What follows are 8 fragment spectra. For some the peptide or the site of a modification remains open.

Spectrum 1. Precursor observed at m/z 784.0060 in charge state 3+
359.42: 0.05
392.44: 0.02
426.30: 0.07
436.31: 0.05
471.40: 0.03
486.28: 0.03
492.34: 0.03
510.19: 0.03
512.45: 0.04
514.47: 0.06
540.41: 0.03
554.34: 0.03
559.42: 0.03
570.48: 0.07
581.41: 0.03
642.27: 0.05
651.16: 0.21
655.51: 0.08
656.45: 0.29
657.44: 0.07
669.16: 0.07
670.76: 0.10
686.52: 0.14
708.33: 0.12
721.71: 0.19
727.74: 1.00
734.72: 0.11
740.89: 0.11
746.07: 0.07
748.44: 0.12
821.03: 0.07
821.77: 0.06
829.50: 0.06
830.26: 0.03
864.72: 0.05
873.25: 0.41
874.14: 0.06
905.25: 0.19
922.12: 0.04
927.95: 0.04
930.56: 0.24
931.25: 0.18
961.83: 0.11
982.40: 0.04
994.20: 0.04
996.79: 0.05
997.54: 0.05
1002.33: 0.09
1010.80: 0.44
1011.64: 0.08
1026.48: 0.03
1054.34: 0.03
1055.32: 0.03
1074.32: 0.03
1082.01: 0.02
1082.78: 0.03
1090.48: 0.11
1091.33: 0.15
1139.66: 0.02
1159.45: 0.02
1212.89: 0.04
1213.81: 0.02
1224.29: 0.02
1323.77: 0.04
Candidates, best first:
1. GIC(cam)C(cam)DSQNN(deam)GSEGVSKPPSEAR, very likely
Calculated mass: 2348.9961 Da
Backbone bonds with an ion: 9 of 21
Stretches of unproven order: G1-I2, Q7-N8, G10-K16, P18-R22
Assignments: 559.42 (y5), 656.45 (y6), 651.16 (y13^2), 708.33 (y14^2), 829.50 (y16^2), 873.25 (y17^2), 930.56 (y18^2), 1010.80 (y19^2), 1090.48 (y20^2), 727.74 (y20^3), 657.44 (y6 M+1)

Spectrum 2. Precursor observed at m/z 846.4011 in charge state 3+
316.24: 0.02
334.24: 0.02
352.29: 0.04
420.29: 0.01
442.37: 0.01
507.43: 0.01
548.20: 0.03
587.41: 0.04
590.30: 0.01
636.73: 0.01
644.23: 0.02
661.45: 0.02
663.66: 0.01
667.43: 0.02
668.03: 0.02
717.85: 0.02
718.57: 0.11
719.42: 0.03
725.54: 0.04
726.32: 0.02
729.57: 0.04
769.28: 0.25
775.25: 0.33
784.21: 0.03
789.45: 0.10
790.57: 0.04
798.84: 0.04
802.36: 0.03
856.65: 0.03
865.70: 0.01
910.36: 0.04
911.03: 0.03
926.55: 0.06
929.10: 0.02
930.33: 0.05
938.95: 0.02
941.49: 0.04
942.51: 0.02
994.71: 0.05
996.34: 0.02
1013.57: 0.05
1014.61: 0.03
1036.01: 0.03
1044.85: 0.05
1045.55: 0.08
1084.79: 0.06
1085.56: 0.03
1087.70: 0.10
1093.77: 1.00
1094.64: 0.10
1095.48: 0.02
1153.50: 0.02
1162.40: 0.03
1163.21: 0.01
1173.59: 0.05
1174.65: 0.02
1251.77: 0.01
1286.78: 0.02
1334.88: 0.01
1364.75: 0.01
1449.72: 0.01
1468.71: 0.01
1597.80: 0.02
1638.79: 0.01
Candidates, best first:
1. ITHPTEFDFYLC(cam)SHAGIQGTSR, near certain
Calculated mass: 2536.1805 Da
Backbone bonds with an ion: 16 of 21
Stretches of unproven order: I1-T2, P4-T5, E6-F7, T20-R22
Assignments: 420.29 (y4), 548.20 (y5), 661.45 (y6), 718.57 (y7), 789.45 (y8), 926.55 (y9), 1013.57 (y10), 1173.59 (y11), 587.41 (y11^2), 1286.78 (y12), 1449.72 (y13), 725.54 (y13^2), 798.84 (y14^2), 856.65 (y15^2), 994.71 (y17^2), 1093.77 (y19^2), 775.25 (y20^3), 352.29 (b3), 941.49 (b8), 1364.75 (b11), 910.36 (b15^2), 1087.70 (b19^2), 1036.01 (y18-H2O^2), 769.28 (y20-H2O^3), 334.24 (b3-H2O), 719.42 (y7 M+1), 790.57 (y8 M+1), 942.51 (b8 M+1), 1014.61 (y10 M+1), 1174.65 (y11 M+1)

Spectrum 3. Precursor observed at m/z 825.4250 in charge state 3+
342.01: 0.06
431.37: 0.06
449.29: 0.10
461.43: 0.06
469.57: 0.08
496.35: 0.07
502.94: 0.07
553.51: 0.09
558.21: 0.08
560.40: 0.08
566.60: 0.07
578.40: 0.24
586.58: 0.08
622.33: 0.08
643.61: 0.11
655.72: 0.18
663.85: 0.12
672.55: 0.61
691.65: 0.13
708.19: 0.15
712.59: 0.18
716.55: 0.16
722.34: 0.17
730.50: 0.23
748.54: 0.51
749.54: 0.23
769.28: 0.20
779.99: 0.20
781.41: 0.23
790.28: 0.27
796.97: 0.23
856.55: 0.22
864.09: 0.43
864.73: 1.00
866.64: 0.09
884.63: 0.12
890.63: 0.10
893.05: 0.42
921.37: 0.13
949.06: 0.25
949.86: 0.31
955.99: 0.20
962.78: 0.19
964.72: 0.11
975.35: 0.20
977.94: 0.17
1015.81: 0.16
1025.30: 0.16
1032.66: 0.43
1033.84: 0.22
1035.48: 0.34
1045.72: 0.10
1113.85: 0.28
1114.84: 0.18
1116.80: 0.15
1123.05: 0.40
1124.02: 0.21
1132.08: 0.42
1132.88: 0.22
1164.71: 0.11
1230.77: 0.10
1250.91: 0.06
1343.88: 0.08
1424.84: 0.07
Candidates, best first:
1. LVSDDLDSSLANLVGNLGIGN(deam)GTTK, very likely
Calculated mass: 2473.2548 Da
Backbone bonds with an ion: 10 of 24
Stretches of unproven order: L1-L10, A11-N12, G15-N16, G18-I19, G22-T24
Assignments: 578.40 (y6), 748.54 (y8), 431.37 (y9^2), 1032.66 (y11), 566.60 (y12^2), 1045.72 (b10), 1230.77 (b12), 1343.88 (b13), 672.55 (b13^2), 864.09 (b17^2), 949.06 (b19^2), 977.94 (b20^2), 1035.48 (b21^2), 1164.71 (b24^2), 560.40 (y6-H2O), 1424.84 (b14-H2O), 730.50 (y8-H2O or a7), 749.54 (y8 M+1), 1033.84 (y11 M+1)

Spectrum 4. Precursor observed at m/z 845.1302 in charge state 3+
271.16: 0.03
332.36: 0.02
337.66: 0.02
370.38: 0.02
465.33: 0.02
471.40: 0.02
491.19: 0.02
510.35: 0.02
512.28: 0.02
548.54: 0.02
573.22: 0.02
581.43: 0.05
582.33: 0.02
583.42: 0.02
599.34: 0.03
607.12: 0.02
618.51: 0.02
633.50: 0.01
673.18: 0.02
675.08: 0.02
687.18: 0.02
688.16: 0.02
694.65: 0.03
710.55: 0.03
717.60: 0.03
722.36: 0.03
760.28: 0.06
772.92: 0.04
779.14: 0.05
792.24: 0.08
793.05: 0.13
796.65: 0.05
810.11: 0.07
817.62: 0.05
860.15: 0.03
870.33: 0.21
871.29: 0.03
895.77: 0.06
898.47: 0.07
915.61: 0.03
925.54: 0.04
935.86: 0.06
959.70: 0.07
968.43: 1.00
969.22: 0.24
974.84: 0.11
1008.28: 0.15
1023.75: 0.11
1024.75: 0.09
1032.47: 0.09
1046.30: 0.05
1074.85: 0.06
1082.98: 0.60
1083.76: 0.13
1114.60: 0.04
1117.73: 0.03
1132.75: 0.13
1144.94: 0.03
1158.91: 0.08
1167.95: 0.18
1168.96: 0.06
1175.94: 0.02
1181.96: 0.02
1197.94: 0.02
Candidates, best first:
1. AQAVTQPVPLANK(cam)PVPAQSTFPSK, long shot
Assignments: 968.43 (y18^2), 1032.47 (y19^2), 1082.98 (y20^2), 1167.95 (y22^2), 271.16 (b3), 471.40 (b5), 599.34 (b6), 870.33 (y16^2 or b17^2)

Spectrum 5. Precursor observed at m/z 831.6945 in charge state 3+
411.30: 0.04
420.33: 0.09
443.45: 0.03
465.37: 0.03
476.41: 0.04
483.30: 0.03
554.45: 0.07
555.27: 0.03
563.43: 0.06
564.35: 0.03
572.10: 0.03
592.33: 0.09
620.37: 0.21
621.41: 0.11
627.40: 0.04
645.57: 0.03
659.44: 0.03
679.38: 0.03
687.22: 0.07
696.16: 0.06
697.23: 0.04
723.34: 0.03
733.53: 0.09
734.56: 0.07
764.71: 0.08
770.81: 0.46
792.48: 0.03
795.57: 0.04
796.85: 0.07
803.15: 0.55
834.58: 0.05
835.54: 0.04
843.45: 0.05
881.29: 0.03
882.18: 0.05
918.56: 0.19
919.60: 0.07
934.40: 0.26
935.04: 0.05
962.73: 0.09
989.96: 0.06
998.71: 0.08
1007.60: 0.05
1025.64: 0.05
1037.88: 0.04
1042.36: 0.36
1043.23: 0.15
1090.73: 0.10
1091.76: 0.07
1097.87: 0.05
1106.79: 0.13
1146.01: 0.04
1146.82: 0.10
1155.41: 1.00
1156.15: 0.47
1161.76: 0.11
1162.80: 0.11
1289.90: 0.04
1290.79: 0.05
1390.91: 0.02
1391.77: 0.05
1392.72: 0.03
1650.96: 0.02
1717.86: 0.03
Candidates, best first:
1. SPPESESEPYTFSHPNN(deam)GDVSSK, very likely
2. SPPESESEPYTFSHPN(deam)NGDVSSK, long shot
Same sequence; the site is what is uncertain.
Calculated mass: 2492.0616 Da
Backbone bonds with an ion: 12 of 22
Stretches of unproven order: S7-E8, P9-T11, S13-H14, P15-N17, G18-D19, V20-K23
Assignments for the first candidate: 420.33 (y4), 592.33 (y6), 918.56 (y9), 572.10 (y11^2), 645.57 (y12^2), 1650.96 (y15), 934.40 (y17^2), 998.71 (y18^2), 1042.36 (y19^2), 1106.79 (y20^2), 1155.41 (y21^2), 770.81 (y21^3), 803.15 (y22^3), 627.40 (b6), 843.45 (b8), 919.60 (y9 M+1)

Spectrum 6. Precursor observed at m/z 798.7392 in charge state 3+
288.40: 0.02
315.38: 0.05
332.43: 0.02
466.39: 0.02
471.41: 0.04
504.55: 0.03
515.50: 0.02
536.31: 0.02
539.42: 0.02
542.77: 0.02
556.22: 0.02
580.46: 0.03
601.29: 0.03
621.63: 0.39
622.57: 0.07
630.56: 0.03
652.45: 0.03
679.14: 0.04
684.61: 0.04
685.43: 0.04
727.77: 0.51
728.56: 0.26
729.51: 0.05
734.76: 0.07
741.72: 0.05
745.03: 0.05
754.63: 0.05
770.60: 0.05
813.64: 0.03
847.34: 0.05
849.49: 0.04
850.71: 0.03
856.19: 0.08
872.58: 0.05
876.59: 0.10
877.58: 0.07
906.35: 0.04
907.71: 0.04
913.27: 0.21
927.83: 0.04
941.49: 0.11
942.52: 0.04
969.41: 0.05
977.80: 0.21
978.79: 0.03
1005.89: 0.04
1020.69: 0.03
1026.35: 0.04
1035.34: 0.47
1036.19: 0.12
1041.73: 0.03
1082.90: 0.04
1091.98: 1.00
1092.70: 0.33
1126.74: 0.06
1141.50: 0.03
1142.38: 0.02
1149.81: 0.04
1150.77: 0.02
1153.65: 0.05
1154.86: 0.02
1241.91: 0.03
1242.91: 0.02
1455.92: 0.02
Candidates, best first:
1. LVLDENEQPDPSGKELDTVPAK, near certain
Calculated mass: 2393.1962 Da
Backbone bonds with an ion: 13 of 21
Specificity: one end was not made by the enzyme
Stretches of unproven order: L1-V2, P11-K14, E15-L16, T18-V19, P20-K22
Assignments: 315.38 (y3), 515.50 (y5), 630.56 (y6), 872.58 (y8), 1241.91 (y12), 621.63 (y12^2), 679.14 (y13^2), 727.77 (y14^2), 856.19 (y16^2), 913.27 (y17^2), 977.80 (y18^2), 1035.34 (y19^2), 1091.98 (y20^2), 813.64 (b7), 941.49 (b8), 1153.65 (b10), 942.52 (b8 M+1), 1242.91 (y12 M+1)

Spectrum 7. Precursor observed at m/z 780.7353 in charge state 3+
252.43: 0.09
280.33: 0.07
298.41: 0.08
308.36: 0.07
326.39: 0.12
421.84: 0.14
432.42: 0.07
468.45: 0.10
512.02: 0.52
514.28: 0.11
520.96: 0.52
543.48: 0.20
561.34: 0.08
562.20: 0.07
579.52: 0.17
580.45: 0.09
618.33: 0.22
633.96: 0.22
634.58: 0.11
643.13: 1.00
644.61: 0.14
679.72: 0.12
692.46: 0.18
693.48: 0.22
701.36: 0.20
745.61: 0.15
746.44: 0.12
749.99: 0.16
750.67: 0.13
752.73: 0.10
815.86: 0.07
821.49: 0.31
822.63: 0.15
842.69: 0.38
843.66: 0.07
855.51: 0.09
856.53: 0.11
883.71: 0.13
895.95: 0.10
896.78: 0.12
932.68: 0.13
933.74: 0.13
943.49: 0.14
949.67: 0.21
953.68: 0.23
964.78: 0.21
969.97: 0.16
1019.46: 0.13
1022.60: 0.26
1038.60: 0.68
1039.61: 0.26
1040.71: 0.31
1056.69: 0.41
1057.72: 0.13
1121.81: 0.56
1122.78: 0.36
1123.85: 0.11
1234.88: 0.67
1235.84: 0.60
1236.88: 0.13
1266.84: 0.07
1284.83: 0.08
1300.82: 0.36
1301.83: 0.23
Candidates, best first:
1. (cam)-FPLDYYSIPFPTPTTPLTGR, long shot
2. FPLD(cam)YYSIPFPTPTTPLTGR, long shot
Same sequence; the site is what is uncertain.
Assignments for the first candidate: 543.48 (y5), 644.61 (y6), 745.61 (y7), 842.69 (y8), 421.84 (y8^2), 1040.71 (y10), 520.96 (y10^2), 1284.83 (y12), 643.13 (y12^2), 693.48 (b5), 856.53 (b6), 943.49 (b7), 1056.69 (b8), 1300.82 (b10), 749.99 (b12^2), 512.02 (y10-H2O^2), 1266.84 (y12-H2O), 633.96 (y12-H2O^2), 1038.60 (b8-H2O), 843.66 (y8 M+1), 1039.61 (b8-H2O M+1), 1057.72 (b8 M+1), 1301.83 (b10 M+1)

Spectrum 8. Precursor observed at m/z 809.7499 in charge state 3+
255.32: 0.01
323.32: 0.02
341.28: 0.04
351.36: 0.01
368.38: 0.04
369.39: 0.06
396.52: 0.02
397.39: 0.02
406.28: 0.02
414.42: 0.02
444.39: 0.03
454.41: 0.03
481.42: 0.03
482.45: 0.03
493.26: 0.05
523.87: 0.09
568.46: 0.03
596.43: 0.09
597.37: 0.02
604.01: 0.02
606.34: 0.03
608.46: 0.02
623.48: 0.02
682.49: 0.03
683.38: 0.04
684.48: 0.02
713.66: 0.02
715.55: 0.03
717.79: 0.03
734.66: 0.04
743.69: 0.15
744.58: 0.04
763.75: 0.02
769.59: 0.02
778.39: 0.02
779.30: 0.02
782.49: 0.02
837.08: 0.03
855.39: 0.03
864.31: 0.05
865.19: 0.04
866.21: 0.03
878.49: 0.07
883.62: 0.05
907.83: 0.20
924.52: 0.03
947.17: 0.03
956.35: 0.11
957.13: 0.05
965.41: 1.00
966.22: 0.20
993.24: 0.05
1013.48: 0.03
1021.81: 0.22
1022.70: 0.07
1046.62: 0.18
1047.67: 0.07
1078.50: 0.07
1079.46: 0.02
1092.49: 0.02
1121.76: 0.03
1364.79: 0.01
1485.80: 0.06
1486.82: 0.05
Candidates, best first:
1. QGSLIN(deam)SLKPSGPTPASGQLSSGDK, very likely
Calculated mass: 2426.2289 Da
Backbone bonds with an ion: 11 of 24
Stretches of unproven order: Q1-G2, S3-L4, L8-K9, P10-T14, P15-A16, S17-Q19, S22-K25
Assignments: 406.28 (y4), 493.26 (y5), 606.34 (y6), 878.49 (y9), 1046.62 (y11), 523.87 (y11^2), 1485.80 (y16), 743.69 (y16^2), 864.31 (y18^2), 907.83 (y19^2), 965.41 (y20^2), 1021.81 (y21^2), 1121.76 (y23^2), 481.42 (b5-H2O), 596.43 (b6-H2O), 683.38 (b7-H2O), 924.52 (b9-H2O), 682.49 (b14-H2O^2), 956.35 (y20-H2O^2 or y20-NH3^2), 684.48 (b7-H2O M+1), 1047.67 (y11 M+1), 1486.82 (y16 M+1)

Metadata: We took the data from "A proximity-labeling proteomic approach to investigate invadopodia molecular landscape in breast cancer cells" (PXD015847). Taxonomy: Homo sapiens. The peptides result from digestion with trypsin. Instrument used: LTQ Orbitrap Velos. Fragments were measured at unit resolution, so match them within 0.5 m/z.